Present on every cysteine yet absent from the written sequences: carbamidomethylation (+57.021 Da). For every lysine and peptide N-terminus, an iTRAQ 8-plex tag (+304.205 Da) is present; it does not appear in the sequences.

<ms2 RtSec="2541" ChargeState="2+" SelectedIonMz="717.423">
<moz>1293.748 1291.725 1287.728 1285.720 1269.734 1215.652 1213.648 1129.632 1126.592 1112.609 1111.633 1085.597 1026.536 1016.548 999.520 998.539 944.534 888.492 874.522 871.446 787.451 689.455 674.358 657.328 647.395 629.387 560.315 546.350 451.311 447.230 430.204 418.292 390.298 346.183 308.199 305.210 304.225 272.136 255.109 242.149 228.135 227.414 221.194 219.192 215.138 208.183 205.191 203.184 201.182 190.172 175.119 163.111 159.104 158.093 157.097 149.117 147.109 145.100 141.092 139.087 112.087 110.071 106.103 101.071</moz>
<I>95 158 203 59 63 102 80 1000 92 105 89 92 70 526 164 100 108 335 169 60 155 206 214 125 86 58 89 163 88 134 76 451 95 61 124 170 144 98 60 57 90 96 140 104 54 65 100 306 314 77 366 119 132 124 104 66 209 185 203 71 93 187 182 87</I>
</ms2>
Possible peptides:
1. LQTLNLTGNR	very high
Molecular formula: C54[13C]7H108N19[15N]O19
Calculated monoisotopic mass: 1432.8305 Da
Observed mass: 1432.831 Da
Fragment ions: imm Q = 101.071, imm R-NH3 = 112.087, y1-NH3 = 158.093, y1 = 175.119, y2-NH3 = 272.136, tag ion = 305.210, y3 = 346.183, a1 = 390.298, b1 = 418.292, y4-NH3 = 430.204, y4 = 447.230, b2 = 546.350, y5 = 560.315, b3-H2O = 629.387, b3 = 647.395, y6-NH3 = 657.328, y6 = 674.358, y7 = 787.451, b5 = 874.522, y8 = 888.492, y9-H2O = 998.539, y9-NH3 = 999.520, y9 = 1016.548

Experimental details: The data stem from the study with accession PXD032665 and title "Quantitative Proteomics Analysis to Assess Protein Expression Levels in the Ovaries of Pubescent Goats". Organism of origin: Capra hircus. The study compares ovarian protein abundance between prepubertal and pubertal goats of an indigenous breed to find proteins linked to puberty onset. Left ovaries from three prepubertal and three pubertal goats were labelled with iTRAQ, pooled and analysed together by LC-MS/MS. Ovarian proteins extracted, trypsin digested, iTRAQ labelled and pooled; Easy-nLC 1200 C18 nano-LC (60 min gradient) coupled to Orbitrap Exploris 480, nano-ESI positive, data-dependent acquisition with HCD. Conditions of this sample: strain: Anhui white goat; material: ovary; itraq mix: prepubertal and pubertal ovaries. Digestion: trypsin.